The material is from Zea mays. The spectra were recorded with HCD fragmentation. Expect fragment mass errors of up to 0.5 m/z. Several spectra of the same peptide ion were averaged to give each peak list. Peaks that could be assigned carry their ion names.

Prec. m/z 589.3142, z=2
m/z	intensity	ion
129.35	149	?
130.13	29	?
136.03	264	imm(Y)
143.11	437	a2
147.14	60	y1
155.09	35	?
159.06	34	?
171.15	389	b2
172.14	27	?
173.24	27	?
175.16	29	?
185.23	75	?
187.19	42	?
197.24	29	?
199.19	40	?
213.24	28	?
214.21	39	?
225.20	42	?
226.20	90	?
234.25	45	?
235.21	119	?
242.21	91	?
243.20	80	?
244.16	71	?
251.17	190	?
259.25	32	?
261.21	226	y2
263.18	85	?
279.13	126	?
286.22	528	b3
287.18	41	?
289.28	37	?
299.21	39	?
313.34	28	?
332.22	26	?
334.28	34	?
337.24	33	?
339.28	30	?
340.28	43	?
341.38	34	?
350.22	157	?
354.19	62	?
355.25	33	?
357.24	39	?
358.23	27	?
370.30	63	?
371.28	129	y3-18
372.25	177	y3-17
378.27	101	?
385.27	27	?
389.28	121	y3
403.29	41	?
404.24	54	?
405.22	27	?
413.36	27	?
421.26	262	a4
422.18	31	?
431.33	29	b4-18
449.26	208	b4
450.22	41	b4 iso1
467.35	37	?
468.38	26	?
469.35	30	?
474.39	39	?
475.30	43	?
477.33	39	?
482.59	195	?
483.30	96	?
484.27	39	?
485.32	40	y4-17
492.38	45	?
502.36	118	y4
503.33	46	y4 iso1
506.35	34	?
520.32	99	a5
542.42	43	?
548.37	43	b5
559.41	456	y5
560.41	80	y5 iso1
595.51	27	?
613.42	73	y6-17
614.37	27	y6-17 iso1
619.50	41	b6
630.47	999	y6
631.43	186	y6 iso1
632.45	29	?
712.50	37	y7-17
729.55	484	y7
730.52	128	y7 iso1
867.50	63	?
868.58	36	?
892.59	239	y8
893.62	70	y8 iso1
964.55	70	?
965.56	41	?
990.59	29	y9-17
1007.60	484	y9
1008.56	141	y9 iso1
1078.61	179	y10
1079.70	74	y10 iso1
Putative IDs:
- VADYVAGLQNK: high
Calculated mass: 1176.6139 Da
Order not shown by the fragments: none